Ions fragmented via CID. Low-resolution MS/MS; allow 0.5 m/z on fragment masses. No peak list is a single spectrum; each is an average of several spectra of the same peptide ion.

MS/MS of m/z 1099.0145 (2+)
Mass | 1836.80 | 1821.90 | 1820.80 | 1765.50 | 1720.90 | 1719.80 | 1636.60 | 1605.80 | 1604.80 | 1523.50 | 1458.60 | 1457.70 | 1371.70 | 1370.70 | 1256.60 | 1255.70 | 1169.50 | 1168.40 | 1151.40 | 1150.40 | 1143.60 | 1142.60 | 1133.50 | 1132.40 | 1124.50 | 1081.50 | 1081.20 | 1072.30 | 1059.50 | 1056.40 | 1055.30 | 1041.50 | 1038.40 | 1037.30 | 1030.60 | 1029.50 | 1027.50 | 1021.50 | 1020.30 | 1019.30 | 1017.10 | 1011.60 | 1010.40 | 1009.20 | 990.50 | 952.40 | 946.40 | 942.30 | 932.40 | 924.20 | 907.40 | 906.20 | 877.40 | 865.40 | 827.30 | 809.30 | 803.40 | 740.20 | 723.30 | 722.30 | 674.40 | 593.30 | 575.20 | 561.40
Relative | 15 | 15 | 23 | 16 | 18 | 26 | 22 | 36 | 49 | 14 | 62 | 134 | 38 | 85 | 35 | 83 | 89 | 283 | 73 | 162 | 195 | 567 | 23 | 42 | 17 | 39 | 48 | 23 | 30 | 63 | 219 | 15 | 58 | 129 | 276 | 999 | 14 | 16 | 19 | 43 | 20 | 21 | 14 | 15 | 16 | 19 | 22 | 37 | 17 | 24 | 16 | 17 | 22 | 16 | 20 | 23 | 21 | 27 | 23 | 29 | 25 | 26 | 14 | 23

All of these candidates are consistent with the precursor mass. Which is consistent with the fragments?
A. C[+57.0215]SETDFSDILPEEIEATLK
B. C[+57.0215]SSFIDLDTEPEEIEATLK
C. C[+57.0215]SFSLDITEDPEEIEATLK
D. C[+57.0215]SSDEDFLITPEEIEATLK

C[+57.0215]SETDFSDILPEEIEATLK, choice A. b and y ions matched: 23 for A, 11 for B, 12 for C and 11 for D.

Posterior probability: 0.99
Fragment matches: 561.40 y5, 593.30 b5, 674.40 y6, 722.30 b6-H2O, 740.20 b6, 803.40 y7, 809.30 b7-H2O, 827.30 b7, 924.20 b8-H2O, 942.30 b8, 1011.60 y9-H2O, 1029.50 y9, 1030.60 y9 M+1, 1037.30 b9-H2O, 1038.40 b9-H2O M+1, 1055.30 b9, 1056.40 b9 M+1, 1142.60 y10, 1143.60 y10 M+1, 1150.40 b10-H2O, 1151.40 b10-H2O M+1, 1168.40 b10, 1169.50 b10 M+1, 1255.70 y11, 1256.60 y11 M+1, 1370.70 y12, 1371.70 y12 M+1, 1457.70 y13, 1458.60 y13 M+1, 1604.80 y14, 1605.80 y14 M+1, 1636.60 b14, 1719.80 y15, 1720.90 y15 M+1, 1820.80 y16, 1821.90 y16 M+1, 1836.80 b16